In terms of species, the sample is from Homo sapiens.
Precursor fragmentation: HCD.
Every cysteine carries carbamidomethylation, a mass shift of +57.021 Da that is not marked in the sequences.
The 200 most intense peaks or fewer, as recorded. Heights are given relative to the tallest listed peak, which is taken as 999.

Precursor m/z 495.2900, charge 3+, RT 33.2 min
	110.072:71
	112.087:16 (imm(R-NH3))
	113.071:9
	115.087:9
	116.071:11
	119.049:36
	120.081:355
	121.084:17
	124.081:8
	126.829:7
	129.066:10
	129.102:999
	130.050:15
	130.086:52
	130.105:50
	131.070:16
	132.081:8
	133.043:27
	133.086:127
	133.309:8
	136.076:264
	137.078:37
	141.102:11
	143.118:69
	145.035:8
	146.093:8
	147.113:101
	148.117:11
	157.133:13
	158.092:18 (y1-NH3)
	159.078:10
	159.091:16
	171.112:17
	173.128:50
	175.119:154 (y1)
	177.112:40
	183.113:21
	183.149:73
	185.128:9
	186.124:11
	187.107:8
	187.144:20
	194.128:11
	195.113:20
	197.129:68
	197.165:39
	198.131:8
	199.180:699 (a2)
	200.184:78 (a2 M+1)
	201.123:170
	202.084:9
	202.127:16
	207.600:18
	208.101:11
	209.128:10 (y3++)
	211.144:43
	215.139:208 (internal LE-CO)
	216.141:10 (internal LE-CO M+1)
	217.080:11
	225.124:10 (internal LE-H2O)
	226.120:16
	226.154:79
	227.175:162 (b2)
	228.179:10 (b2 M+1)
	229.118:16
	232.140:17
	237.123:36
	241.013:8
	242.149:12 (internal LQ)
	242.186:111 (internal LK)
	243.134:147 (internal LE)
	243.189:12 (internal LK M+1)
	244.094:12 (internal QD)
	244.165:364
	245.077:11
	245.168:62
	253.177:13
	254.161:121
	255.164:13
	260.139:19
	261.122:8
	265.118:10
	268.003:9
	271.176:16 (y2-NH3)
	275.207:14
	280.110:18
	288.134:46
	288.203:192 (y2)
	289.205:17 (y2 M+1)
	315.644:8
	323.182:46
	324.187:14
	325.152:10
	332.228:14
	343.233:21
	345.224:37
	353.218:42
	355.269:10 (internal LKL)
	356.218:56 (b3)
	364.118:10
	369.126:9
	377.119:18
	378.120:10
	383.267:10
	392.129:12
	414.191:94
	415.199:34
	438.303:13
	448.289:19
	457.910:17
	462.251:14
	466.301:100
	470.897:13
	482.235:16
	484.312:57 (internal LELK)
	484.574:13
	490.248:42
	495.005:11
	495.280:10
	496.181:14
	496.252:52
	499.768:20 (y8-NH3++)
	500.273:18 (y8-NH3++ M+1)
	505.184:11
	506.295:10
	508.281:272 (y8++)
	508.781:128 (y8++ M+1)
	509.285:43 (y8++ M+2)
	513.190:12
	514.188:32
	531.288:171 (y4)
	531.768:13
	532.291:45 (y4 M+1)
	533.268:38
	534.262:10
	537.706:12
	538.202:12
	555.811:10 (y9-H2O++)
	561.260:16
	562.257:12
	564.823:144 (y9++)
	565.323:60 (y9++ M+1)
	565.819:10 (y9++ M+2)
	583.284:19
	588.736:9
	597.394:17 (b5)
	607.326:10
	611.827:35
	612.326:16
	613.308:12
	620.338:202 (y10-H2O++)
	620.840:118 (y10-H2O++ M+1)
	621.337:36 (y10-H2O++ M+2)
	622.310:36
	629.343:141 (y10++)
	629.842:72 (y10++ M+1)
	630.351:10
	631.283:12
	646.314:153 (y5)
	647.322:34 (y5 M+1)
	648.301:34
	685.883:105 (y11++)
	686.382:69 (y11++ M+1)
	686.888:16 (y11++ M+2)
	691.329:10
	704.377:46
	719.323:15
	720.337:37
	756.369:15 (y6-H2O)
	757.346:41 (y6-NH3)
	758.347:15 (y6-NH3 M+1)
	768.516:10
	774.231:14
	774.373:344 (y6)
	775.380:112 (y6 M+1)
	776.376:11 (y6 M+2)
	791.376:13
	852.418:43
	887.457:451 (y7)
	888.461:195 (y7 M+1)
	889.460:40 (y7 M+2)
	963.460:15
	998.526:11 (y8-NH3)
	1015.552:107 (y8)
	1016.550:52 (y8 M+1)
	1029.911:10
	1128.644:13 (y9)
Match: LLELKLQDNELR
Posterior probability: 99%
Modified residues: none | Precursor error: +5.1 ppm | Share of listed intensity explained: 50% | Bonds covered: 11 of 11 | Protein: Vasorin (VASN, Q6EMK4) | Taxon: Homo sapiens